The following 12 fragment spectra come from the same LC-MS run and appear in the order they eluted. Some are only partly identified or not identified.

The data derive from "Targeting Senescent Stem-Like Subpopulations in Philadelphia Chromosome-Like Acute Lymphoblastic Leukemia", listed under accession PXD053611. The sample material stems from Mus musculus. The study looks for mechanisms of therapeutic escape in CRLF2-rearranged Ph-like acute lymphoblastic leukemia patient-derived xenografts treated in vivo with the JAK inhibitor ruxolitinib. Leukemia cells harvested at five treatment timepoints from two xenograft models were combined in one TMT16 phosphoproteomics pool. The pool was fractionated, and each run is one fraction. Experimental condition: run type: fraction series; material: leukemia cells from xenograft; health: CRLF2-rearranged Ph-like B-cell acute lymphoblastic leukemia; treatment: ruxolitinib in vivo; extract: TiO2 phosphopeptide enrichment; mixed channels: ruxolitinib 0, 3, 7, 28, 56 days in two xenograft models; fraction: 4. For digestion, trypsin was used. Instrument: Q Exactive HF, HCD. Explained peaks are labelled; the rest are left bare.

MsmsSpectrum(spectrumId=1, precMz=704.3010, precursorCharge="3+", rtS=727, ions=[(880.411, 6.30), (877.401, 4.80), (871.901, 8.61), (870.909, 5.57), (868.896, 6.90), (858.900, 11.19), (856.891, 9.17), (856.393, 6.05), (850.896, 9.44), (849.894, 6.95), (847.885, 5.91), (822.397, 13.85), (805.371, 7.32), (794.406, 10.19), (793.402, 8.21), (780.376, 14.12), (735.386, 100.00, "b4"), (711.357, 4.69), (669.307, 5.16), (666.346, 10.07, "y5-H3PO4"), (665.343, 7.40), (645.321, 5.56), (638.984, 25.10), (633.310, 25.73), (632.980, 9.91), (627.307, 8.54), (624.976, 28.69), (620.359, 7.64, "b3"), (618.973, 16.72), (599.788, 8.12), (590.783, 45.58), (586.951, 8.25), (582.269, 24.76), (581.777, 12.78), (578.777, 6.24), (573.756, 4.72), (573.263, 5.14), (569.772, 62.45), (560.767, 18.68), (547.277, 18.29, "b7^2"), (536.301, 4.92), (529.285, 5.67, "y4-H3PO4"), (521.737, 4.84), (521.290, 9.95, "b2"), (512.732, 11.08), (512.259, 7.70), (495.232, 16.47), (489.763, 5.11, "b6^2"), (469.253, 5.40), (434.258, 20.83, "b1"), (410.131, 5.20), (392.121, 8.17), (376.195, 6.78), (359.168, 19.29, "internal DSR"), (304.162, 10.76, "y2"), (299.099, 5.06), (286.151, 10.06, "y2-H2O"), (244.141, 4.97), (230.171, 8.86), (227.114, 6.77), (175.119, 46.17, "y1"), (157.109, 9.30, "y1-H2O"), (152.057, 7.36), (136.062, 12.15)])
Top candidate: [+304.2071]-ESVDSRDS[+79.9663]SHS[+79.9663]RER [low] or [+304.2071]-ESVDSRDSS[+79.9663]HS[+79.9663]RER [very low] or [+304.2071]-ESVDSRDS[+79.9663]S[+79.9663]HSRER [very low]
The site of the modification is ambiguous.
From protein: Thyroid hormone receptor-associated protein 3 (Thrap3, Q569Z6) | Protein positions: 736-749

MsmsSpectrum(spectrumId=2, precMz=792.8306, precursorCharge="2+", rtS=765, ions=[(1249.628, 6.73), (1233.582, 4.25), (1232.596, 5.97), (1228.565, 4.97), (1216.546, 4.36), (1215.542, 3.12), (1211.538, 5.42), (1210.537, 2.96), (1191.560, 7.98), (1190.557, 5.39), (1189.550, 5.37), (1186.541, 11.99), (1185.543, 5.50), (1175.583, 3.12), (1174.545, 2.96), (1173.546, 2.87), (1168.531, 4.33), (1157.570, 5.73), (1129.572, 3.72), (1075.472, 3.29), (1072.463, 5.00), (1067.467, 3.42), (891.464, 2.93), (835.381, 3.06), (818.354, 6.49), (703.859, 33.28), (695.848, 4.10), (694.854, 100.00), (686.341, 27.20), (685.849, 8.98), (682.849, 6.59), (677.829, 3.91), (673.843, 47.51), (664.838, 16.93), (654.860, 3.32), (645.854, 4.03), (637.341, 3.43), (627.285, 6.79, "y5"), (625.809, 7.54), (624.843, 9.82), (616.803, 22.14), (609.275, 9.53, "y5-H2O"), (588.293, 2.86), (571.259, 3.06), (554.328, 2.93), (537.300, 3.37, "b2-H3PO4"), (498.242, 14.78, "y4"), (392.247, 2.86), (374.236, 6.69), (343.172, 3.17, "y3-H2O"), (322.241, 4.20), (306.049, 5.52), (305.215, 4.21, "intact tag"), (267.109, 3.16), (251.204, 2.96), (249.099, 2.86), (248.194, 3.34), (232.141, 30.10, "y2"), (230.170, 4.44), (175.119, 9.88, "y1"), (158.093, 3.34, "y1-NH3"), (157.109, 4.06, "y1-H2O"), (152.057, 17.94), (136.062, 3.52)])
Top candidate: [+304.2071]-S[+79.9663]YS[+79.9663]REHEGR [medium] or [+304.2071]-SY[+79.9663]S[+79.9663]REHEGR [very low] or [+304.2071]-S[+79.9663]Y[+79.9663]SREHEGR [very low]
The site of the modification is ambiguous.
From protein: Dual specificity protein kinase CLK3 (Clk3, O35492) | Protein positions: 25-33

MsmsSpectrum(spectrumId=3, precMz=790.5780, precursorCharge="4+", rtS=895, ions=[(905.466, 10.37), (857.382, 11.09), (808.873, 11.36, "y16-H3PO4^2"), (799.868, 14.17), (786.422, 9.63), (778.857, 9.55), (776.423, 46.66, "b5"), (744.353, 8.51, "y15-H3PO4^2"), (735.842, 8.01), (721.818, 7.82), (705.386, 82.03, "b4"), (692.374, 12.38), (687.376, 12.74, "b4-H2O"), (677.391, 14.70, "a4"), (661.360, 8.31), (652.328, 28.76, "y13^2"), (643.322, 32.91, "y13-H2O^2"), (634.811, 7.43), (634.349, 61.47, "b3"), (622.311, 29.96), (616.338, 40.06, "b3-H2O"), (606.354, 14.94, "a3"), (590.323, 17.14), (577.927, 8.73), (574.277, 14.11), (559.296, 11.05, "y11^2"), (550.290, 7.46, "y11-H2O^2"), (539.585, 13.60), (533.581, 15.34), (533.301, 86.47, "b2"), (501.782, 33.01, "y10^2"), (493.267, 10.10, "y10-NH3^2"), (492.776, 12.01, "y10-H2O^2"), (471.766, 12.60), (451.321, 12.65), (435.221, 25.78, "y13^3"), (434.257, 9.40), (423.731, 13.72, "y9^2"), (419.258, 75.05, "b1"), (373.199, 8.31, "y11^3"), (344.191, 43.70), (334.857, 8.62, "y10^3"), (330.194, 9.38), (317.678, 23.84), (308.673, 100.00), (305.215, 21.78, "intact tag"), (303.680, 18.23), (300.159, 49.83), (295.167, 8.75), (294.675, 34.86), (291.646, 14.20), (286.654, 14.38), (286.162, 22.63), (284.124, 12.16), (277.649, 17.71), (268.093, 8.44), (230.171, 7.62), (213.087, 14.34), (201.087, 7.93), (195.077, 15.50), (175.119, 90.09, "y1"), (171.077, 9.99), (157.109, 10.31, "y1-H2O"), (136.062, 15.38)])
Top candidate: [+304.2071]-NNTAADT[+79.9663]EDEES[+79.9663]DGEDRGGGTSGVRR [medium] or [+304.2071]-NNTAADT[+79.9663]EDEESDGEDRGGGTS[+79.9663]GVRR [very low] or [+304.2071]-NNTAADT[+79.9663]EDEESDGEDRGGGT[+79.9663]SGVRR [very low]
The site of the modification is ambiguous.
From protein: Isoform 2 of Nipped-B-like protein (Nipbl, Q6KCD5-2) | Protein positions: 2655-2680

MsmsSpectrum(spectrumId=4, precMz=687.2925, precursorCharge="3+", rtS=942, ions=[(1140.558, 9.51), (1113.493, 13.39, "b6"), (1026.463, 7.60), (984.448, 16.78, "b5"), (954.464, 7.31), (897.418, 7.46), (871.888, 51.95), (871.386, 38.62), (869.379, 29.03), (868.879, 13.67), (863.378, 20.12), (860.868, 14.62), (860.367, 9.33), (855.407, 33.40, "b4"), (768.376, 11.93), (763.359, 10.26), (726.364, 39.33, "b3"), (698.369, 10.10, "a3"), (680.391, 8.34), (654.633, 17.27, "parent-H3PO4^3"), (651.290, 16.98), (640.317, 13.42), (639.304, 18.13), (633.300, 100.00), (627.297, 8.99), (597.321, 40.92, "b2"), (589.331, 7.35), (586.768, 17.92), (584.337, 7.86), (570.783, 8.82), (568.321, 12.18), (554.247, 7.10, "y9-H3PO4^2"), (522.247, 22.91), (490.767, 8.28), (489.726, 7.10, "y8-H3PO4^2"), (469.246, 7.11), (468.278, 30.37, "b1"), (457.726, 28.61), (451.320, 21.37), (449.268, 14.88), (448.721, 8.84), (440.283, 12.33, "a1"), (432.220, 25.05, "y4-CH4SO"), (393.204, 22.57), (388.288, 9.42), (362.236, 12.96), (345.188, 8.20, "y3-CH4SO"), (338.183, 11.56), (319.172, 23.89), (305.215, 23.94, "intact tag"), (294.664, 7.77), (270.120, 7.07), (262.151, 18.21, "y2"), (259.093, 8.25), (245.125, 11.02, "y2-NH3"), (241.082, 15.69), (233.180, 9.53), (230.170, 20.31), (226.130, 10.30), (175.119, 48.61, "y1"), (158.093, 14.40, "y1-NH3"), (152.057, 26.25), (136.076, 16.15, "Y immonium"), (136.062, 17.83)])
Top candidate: [+304.2071]-YEEEEEQS[+79.9663]RSM[+15.9949]SR [low] or [+304.2071]-YEEEEEQSRS[+79.9663]M[+15.9949]SR [low]
The site of the modification is ambiguous.

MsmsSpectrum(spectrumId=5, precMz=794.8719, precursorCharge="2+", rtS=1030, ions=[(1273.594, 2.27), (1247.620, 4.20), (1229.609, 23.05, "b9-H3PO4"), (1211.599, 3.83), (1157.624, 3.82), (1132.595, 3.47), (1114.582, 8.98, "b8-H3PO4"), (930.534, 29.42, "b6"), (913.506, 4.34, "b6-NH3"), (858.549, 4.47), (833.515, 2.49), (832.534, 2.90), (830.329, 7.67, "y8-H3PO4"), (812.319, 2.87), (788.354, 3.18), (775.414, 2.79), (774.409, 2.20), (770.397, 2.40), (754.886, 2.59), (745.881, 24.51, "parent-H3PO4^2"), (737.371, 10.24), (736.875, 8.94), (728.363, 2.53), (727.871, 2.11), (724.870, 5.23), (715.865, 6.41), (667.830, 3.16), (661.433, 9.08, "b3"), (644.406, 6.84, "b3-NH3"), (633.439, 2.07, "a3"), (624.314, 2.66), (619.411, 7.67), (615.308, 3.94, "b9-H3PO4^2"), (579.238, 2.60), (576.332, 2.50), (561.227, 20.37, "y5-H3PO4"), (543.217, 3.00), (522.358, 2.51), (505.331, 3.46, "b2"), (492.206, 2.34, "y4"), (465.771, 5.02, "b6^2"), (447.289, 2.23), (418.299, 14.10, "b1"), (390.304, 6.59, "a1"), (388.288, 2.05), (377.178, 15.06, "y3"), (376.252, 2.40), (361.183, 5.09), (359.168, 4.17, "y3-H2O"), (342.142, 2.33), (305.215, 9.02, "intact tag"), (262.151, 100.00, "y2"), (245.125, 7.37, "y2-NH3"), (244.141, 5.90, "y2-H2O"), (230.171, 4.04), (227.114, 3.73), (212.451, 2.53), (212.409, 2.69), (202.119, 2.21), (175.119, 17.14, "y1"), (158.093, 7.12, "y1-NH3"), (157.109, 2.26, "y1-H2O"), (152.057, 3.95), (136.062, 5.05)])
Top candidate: [+304.2071]-ISRPGDS[+79.9663]DDSR [high]
Precursor error: +4.9 ppm | Matched intensity: 71% | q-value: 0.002 | From protein: Heterogeneous nuclear ribonucleoprotein L (Hnrnpl, Q8R081) | Protein positions: 176-186 | Residues whose order the peaks leave open: P4-D6

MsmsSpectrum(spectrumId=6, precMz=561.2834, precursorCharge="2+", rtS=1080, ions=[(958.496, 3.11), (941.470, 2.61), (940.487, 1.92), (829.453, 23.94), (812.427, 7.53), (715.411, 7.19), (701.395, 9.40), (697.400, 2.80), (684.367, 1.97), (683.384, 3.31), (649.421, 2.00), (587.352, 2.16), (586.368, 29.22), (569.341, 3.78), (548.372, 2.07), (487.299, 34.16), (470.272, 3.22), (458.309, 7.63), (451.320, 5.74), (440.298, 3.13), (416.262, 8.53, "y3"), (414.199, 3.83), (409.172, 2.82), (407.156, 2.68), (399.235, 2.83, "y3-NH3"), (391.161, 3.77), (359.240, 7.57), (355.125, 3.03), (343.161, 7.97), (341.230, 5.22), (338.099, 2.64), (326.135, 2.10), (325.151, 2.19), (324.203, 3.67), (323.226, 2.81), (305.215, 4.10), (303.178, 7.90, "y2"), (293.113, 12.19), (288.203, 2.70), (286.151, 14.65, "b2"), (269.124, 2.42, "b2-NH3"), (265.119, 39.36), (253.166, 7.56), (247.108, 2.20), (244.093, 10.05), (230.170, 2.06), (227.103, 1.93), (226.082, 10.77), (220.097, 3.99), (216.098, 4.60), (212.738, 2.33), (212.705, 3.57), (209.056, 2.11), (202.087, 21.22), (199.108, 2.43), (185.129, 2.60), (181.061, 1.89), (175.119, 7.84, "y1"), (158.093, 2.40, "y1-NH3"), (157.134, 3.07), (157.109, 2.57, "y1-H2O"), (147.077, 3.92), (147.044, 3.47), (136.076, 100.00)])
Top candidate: [+42.0106]-SRPS[+79.9663]RLQR [low]

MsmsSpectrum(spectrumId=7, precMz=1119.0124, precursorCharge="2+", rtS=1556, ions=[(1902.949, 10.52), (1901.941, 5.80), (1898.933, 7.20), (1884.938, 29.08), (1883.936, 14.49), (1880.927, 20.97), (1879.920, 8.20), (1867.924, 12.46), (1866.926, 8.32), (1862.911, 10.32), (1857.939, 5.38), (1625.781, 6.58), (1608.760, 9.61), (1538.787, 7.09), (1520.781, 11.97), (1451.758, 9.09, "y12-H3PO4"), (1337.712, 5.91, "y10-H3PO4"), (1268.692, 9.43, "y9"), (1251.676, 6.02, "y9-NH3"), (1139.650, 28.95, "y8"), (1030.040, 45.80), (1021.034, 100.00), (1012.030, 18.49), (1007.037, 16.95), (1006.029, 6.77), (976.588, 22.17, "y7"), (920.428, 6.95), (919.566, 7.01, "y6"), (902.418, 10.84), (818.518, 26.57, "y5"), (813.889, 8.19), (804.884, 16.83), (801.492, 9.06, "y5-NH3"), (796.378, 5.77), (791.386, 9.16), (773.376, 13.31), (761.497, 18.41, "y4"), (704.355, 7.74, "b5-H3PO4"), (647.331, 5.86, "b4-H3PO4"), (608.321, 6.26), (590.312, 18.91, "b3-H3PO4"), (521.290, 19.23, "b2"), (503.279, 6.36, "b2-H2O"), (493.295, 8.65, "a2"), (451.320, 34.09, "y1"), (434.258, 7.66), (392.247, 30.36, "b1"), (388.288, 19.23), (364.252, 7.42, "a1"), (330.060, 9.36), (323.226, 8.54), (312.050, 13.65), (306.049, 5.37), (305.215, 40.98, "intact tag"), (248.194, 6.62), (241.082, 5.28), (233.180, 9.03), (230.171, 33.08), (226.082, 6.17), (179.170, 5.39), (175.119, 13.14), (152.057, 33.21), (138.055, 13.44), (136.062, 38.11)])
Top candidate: [+304.2071]-SES[+79.9663]GGS[+79.9663]EYGTGPGRK[+304.2071] [high]
Precursor error: +1.9 ppm | Matched intensity: 33% | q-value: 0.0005 | From protein: Chromodomain helicase DNA binding protein 3 (Chd3, B1AR17) | Protein positions: 140-154 | Residues whose order the peaks leave open: S3-S6, P12-R14

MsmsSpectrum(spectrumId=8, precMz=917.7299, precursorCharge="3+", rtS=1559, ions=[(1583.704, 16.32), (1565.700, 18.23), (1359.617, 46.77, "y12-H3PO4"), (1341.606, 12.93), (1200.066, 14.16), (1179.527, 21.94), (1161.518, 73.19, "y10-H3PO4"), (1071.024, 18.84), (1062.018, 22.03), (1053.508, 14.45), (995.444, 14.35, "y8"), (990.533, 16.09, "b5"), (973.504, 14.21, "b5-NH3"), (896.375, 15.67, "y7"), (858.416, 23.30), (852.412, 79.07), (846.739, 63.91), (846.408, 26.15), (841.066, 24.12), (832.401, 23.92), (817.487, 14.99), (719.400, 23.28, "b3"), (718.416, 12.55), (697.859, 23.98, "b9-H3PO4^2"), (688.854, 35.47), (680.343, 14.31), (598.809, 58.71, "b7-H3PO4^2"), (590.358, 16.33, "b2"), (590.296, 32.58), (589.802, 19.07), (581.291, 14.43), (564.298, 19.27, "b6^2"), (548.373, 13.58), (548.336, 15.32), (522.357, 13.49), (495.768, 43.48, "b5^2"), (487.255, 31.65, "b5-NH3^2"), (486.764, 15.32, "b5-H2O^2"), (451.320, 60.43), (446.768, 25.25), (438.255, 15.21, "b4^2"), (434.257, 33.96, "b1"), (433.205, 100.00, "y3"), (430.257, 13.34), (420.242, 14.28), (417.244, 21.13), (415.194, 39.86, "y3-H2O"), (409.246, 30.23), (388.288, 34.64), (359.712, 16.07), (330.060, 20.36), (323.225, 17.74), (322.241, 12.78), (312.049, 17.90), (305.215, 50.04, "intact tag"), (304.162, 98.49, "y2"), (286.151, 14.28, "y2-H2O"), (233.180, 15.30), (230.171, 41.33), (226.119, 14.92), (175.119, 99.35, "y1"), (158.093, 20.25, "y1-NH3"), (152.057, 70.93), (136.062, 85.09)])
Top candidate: [+304.2071]-ERERDHS[+79.9663]PTPS[+79.9663]VFNSDEER [medium] or [+304.2071]-ERERDHS[+79.9663]PT[+79.9663]PSVFNSDEER [very low]
The site of the modification is ambiguous.
From protein: Pre-mRNA 3'-end-processing factor FIP1 (Fip1l1, Q9D824) | Protein positions: 473-491

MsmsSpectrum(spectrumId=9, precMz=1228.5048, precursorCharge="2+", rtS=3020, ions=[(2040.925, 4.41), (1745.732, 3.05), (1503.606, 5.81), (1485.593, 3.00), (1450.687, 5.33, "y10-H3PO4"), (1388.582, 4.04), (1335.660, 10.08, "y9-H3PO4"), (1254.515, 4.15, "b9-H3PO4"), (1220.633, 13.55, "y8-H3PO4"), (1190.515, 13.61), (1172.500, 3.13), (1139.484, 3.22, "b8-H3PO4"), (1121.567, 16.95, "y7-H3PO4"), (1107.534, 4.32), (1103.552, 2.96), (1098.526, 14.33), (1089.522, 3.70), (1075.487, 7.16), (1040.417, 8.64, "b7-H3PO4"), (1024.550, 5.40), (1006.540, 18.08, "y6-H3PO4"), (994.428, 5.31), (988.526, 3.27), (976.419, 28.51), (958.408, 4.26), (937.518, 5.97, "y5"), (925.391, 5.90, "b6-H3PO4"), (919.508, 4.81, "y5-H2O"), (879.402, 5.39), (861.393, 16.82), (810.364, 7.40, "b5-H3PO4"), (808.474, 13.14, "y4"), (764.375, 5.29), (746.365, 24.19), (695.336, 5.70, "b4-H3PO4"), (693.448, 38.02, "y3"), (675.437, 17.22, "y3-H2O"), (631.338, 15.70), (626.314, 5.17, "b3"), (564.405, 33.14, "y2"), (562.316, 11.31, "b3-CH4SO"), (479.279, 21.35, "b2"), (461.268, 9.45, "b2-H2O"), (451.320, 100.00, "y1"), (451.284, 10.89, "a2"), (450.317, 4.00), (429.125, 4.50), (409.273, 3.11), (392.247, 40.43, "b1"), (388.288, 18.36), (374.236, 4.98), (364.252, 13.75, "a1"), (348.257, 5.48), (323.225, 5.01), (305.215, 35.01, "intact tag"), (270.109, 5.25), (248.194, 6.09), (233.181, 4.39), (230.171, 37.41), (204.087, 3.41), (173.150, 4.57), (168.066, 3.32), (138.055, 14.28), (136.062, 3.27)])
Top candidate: [+304.2071]-SSM[+15.9949]S[+79.9663]DDDVDS[+79.9663]EDELK[+304.2071] [high]
Precursor error: +2.7 ppm | Matched intensity: 60% | From protein: Nucleolar protein 8 (Nol8, Q3UHX0) | Protein positions: 297-311 | Residues whose order the peaks leave open: S4-S10

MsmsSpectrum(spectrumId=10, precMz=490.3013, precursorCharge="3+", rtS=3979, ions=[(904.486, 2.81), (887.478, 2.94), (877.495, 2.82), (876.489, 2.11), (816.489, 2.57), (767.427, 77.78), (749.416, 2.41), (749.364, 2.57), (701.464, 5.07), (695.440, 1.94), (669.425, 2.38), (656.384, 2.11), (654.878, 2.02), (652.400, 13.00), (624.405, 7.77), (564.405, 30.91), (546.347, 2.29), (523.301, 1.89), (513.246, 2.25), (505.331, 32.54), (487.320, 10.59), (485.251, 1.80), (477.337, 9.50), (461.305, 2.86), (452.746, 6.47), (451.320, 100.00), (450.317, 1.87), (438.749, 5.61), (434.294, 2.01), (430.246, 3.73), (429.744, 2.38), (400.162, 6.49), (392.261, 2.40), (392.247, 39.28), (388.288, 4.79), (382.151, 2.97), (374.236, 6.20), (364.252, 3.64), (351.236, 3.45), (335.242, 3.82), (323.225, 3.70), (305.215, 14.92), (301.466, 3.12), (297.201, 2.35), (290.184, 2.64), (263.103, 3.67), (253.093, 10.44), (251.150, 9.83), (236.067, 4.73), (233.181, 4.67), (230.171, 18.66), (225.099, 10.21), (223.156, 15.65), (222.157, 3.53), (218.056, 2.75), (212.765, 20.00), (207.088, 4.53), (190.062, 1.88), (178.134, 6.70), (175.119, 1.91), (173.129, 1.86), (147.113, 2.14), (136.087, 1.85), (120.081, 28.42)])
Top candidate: unknown
A peptide near this m/z would explain some peaks: [+304.2071]-SIFDHIK[+304.2071] (3+), giving 451.320 y1; 505.331 b2; 564.405 y2; 652.400 b3; 701.464 y3; 767.427 b4; 816.489 y4; 904.486 b5

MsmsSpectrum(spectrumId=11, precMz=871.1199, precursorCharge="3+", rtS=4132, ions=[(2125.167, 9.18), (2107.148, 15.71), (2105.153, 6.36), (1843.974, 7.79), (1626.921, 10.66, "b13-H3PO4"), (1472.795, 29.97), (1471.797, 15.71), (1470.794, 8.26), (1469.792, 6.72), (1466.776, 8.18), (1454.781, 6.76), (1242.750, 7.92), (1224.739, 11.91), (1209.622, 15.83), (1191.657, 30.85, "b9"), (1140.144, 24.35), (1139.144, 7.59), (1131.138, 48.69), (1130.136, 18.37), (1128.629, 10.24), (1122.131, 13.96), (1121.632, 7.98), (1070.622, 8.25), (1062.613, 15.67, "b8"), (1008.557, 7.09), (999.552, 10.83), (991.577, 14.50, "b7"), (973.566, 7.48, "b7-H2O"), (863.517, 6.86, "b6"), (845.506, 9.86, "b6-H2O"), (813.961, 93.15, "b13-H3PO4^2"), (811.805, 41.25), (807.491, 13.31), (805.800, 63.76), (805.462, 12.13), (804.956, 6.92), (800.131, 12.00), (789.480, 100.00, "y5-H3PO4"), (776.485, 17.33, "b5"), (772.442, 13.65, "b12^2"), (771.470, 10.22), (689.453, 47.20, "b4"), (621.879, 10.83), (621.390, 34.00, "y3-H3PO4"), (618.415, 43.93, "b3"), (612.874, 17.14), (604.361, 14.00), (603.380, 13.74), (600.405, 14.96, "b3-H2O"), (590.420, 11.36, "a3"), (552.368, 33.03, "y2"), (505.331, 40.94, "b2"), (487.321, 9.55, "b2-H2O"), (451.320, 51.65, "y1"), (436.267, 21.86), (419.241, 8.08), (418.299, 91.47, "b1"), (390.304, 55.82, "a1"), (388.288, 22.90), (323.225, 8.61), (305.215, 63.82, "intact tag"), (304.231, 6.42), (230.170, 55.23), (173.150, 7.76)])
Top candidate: [+304.2071]-ISLASSQAEPVRT[+79.9663]PAS[+79.9663]TK[+304.2071] [high]
Precursor error: +2.4 ppm | Matched intensity: 56% | From protein: Proliferation marker protein Ki-67 (Mki67, E9PVX6) | Protein positions: 1940-1957 | Residues whose order the peaks leave open: P10-R12, T13-S16

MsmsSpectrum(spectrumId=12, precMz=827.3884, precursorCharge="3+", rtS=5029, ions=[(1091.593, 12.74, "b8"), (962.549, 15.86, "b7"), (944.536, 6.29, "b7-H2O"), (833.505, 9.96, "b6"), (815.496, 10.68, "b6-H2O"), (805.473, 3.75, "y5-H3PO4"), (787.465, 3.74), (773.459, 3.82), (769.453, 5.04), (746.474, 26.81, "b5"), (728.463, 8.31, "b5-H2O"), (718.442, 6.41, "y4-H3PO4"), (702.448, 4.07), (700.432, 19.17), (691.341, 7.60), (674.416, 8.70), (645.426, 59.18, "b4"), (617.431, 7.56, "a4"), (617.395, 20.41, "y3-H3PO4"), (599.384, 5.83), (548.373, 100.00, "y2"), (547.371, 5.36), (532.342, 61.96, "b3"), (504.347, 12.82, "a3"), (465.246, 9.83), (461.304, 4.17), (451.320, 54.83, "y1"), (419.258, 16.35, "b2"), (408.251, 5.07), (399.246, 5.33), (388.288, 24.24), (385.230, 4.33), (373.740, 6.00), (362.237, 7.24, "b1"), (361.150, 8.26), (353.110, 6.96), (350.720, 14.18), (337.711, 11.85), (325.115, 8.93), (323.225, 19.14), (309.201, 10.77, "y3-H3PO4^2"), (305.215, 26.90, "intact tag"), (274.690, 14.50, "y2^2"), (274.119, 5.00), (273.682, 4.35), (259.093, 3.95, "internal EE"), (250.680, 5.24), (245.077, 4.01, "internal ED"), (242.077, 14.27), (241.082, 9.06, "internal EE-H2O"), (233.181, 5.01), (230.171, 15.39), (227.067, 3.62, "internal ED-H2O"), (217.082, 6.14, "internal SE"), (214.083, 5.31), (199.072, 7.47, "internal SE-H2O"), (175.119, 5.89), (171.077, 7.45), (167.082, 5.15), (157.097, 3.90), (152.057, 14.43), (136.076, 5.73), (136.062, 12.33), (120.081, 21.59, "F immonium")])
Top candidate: [+304.2071]-GGLLTSEEDS[+79.9663]GFSTS[+79.9663]PK[+304.2071] [fairly high] or [+304.2071]-GGLLTSEEDSGFS[+79.9663]TS[+79.9663]PK[+304.2071] [very low]
The site of the modification is ambiguous.
Precursor error: +0.6 ppm | Matched intensity: 65% | Residues whose order the peaks leave open: D9-S15